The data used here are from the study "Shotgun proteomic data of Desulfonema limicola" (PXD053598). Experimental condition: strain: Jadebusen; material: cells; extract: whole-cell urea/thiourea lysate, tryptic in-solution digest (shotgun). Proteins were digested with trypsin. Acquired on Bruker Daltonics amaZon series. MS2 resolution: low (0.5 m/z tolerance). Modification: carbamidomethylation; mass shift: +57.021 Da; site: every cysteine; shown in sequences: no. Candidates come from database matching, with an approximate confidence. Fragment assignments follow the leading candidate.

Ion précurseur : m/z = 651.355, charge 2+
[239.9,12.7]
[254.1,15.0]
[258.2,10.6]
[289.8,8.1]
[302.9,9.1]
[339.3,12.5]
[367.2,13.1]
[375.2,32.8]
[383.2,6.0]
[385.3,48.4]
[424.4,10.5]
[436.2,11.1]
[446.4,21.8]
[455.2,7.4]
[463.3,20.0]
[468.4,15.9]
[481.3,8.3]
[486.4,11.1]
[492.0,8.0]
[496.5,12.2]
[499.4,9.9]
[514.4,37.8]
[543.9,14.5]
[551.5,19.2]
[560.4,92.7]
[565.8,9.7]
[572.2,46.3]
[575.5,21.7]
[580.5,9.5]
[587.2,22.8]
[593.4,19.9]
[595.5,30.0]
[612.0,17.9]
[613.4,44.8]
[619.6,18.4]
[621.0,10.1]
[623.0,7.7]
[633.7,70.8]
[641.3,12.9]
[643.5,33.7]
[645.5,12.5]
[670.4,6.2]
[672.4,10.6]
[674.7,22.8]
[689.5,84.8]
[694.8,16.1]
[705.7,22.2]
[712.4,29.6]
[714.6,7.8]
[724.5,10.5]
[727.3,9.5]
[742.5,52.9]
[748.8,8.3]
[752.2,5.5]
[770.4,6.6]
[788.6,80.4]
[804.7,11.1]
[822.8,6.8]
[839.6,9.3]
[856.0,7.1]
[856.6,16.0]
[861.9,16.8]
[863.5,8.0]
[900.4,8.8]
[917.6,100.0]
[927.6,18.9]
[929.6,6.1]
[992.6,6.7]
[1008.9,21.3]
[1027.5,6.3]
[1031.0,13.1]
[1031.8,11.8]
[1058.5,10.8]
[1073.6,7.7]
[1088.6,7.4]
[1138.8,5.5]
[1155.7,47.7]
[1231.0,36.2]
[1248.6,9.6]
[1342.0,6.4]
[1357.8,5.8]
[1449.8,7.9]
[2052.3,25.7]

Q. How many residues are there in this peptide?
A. 12 residues.

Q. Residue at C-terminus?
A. The residue is lysine (K).

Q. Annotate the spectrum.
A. {"y_3": 375.2, "y_4": 446.4, "y_5": 560.4, "y_6": 689.5, "y_7": 788.6, "y_8": 917.6, "y_10²⁺": 572.2, "y_11²⁺": 623.0, "b_4": 385.3, "b_5": 514.4, "b_6": 613.4, "b_7": 742.5, "b_8": 856.6, "b_9": 927.6, "b_11": 1155.7, "y_2-H2O": 258.2, "y_6-NH3": 672.4, "y_7-H2O": 770.4, "b_3-H2O": 254.1, "b_4-H2O": 367.2, "b_5-H2O": 496.5, "b_6-H2O": 595.5, "b_7-H2O": 724.5, "b_8-NH3": 839.6, "b_11-NH3": 1138.8, "a_5": 486.4, "a_7": 714.6}

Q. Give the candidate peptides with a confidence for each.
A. GTLIEVENAVEK (very strong)